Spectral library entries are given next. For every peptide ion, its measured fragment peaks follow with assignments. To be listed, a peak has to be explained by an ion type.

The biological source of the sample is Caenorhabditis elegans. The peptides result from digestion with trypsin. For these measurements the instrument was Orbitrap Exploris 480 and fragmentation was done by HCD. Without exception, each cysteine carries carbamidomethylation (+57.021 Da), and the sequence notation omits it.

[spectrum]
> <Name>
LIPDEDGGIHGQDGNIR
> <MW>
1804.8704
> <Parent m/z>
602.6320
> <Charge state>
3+
Mass | height | annotation
--- | --- | ---
175.118 | 87 | y1
199.179 | 81 | a2
227.174 | 17 | b2
448.720 | 27 | y8^2
527.238 | 100 | y15^3
562.281 | 24 | y11^2
619.797 | 15 | y12^2
684.316 | 38 | y13^2
741.830 | 69 | y14^2
759.373 | 55 | y7
790.358 | 70 | y15^2
896.439 | 30 | y8
ID confidence: almost certain

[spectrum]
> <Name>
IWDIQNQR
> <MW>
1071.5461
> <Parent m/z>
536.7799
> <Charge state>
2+
Mass | height | annotation
--- | --- | ---
159.091 | 18 | imm(W)
175.118 | 21 | y1
272.174 | 26 | a2
300.170 | 10 | b2
415.193 | 17 | b3
471.721 | 14 | y7-17^2
528.277 | 10 | b4
545.276 | 18 | y4
658.359 | 25 | y5
773.386 | 100 | y6
959.466 | 33 | y7
ID confidence: almost certain

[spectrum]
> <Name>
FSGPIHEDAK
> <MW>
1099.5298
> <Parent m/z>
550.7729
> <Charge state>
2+
Mass | height | annotation
--- | --- | ---
120.080 | 100 | imm(F)
129.101 | 78 | y1-18
130.085 | 18 | y1-17
147.112 | 30 | y1
200.139 | 9 | y2-18
207.112 | 34 | a2
218.148 | 51 | y2
235.106 | 14 | b2
405.210 | 12 | y7^2
433.721 | 23 | y8^2
477.236 | 21 | y9^2
541.767 | 11 | parent-18^2
599.276 | 23 | y5
809.409 | 14 | y7
866.426 | 32 | y8
883.396 | 17 | b8
953.461 | 30 | y9
ID confidence: almost certain